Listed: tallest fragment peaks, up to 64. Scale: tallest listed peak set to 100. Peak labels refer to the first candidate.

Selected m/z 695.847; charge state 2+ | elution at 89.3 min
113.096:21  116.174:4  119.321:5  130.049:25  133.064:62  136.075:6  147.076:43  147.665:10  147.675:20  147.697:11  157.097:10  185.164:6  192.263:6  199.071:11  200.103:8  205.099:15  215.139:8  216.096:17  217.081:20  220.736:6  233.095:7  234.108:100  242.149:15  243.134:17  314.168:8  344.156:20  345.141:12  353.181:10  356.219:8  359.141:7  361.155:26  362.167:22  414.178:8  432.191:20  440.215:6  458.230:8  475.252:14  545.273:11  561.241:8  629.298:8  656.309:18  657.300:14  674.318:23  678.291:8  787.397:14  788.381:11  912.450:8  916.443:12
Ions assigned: 147.076 is y1 +Q; 234.108 is y2 +S; 362.167 is y3 +Q; 475.252 is y4 +L; 233.095 is b2 +TM; 361.155 is b3 +Q; 432.191 is b4 +A; 545.273 is b5 +L; 674.318 is b6 +E; 787.397 is b7 +I; 916.443 is b8 +E; 130.049 is y1-NH3; 216.096 is y2-H2O; 217.081 is y2-NH3; 344.156 is y3-H2O; 345.141 is y3-NH3; 458.230 is y4-NH3; 414.178 is b4-H2O; 656.309 is b6-H2O; 657.300 is b6-NH3; 205.099 is a2; 200.103 is internal QA; 215.139 is internal LE-CO; 242.149 is internal LQ; 243.134 is internal LE; 314.168 is internal ALE; 356.219 is internal LEI
ID: TMQALEIELQSQ [99%]
PTMs: none
Theoretical neutral mass: 1389.6810 Da
Explained intensity: 67%
Backbone bonds with an ion: 10 of 11
Protein's organism: Homo sapiens
Precursor neutral mass: 1389.679 Da
Specificity: one end was not made by the enzyme
Order not shown by the fragments: T1-M2

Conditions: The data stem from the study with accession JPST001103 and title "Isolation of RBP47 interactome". Derived from Arabidopsis thaliana. The sample: material: leaf; extract: anti-GFP immunoprecipitate, on-bead tryptic digest. Digest: trypsin. What were the spectra measured on? LTQ Orbitrap.